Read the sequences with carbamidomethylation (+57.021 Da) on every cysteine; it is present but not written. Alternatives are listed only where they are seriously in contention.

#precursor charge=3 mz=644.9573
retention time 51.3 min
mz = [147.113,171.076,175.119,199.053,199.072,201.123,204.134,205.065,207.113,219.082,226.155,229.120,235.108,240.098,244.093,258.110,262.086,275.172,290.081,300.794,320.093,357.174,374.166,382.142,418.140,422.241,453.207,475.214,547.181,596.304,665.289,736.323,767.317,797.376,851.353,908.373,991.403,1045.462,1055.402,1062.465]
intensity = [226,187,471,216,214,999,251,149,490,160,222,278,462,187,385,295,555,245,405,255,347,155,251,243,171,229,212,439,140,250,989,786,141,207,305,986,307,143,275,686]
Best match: CEQEVPKDCEHVFAGK
Confidence in the match: firm, 99%
Modifications: only the fixed ones
Molecular formula: C81H125N23O28S2
Calculated monoisotopic mass: 1931.8506 Da
Explained intensity: 23%
Bonds covered: 8 of 15
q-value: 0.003
Observed mass: 1931.850 Da
Peaks accounted for: 147.11 (y1), 204.13 (y2), 262.09 (a2), 275.17 (y3), 290.08 (b2), 357.17 (QEV internal), 418.14 (b3), 422.24 (y4), 547.18 (b4), 767.32 (PKDCEH internal), 1062.47 (y9)

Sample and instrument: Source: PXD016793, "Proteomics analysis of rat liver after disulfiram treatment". The analysed material came from Rattus norvegicus. Recorded for this sample: strain: Sprague-Dawley; material: liver; treatment: disulfiram; dose: 100 mg/kg body weight; medium: standard diet; time: 12 weeks. For digestion, trypsin was used. Fragmentation was carried out by HCD, with Q Exactive as the instrument.